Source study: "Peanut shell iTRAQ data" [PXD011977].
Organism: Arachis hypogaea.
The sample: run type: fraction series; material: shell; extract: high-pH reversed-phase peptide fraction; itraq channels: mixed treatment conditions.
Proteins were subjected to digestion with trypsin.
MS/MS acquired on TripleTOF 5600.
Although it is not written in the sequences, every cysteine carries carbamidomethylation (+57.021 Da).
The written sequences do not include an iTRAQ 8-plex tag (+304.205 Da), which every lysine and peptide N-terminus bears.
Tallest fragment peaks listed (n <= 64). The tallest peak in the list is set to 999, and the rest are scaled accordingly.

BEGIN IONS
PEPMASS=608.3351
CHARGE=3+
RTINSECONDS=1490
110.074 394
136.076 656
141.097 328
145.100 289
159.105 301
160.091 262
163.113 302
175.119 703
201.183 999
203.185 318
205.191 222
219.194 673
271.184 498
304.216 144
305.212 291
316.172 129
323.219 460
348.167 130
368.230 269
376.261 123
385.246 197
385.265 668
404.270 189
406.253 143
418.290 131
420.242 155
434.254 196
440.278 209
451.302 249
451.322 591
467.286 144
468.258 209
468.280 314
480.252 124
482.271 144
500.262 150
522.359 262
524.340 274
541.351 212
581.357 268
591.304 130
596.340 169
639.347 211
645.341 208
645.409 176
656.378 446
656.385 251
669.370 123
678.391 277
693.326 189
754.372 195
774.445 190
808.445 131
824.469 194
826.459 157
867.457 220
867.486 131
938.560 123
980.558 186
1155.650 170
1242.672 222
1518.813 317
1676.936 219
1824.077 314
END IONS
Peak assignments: Y immonium 136.076, y1 175.119, y4++ 271.184, tag ion 305.212, y3-NH3 368.230, GTIL internal 385.246, a1 440.278, b1 468.280, DRPI internal 482.271, y4-NH3 524.340, y4 541.351, b2 581.357, y5-NH3 639.347, y5 656.385, y12-H2O++ 669.370, y12++ 678.391, y6-NH3 754.372, b5-H2O 808.445, b5 826.459, y7-NH3 867.457, y8-NH3 980.558, y10 1155.650, y11 1242.672, b11-NH3 1518.813
Top candidate: YISGTILDDRPIR
Est. probability: 0.99
PTMs: only the fixed ones; Molecular formula: C74[13C]7H135N22[15N]O24; Theoretical neutral mass: 1822.0256 Da; Precursor error: -23.1 ppm; Share of listed intensity explained: 38%; Precursor neutral mass: 1821.983 Da; Order not shown by the fragments: G4-T5, I6-D8, R10-I12